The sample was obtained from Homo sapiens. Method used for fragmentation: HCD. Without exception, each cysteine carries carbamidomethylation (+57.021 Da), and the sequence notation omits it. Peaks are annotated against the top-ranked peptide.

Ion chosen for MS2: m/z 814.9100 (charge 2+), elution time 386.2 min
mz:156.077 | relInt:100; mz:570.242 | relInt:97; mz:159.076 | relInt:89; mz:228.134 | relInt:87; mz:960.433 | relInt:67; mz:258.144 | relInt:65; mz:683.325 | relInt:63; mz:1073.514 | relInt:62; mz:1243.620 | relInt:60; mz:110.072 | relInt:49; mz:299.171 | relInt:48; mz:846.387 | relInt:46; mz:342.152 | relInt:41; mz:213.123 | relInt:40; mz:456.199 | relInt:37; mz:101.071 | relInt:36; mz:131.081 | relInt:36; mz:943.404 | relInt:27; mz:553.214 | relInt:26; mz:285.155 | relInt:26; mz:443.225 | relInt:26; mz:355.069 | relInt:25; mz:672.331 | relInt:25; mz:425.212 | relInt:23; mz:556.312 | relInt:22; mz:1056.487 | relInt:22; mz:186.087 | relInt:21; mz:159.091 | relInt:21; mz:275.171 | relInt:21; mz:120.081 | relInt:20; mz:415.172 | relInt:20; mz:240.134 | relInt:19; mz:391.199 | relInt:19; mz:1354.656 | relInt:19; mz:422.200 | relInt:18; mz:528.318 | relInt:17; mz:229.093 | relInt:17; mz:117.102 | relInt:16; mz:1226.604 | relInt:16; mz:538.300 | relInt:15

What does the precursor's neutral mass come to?
1627.805 Da, from (m/z − 1.00728) × 2.

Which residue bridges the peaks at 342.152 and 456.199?
Here the gap is 114.047, a match for asparagine (N) with its residue mass of 114.043.

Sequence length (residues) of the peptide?
It has 14 residues.

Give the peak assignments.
{"Q immonium": 101.071, "H immonium": 110.072, "a2": 131.081, "y1": 156.077, "b2": 159.076, "W immonium": 159.091, "int. QG": 186.087, "int. VQ": 228.134, "int. NN": 229.093, "b3-H2O": 240.134, "b3": 258.144, "int. VQG": 285.155, "int. AVQ": 299.171, "y2": 342.152, "int. LNY": 391.199, "int. NNW": 415.172, "b5-H2O": 425.212, "b5": 443.225, "y3": 456.199, "a6": 528.318, "b6-H2O": 538.300, "y4-NH3": 553.214, "b6": 556.312, "y4": 570.242, "y5": 683.325, "y6": 846.387, "y7-NH3": 943.404, "y7": 960.433, "y8-NH3": 1056.487, "y8": 1073.514, "y10-NH3": 1226.604, "y10": 1243.620, "y11-NH3": 1354.656}

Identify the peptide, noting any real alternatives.
SAVQGLLNYINNWH (confidence 99%)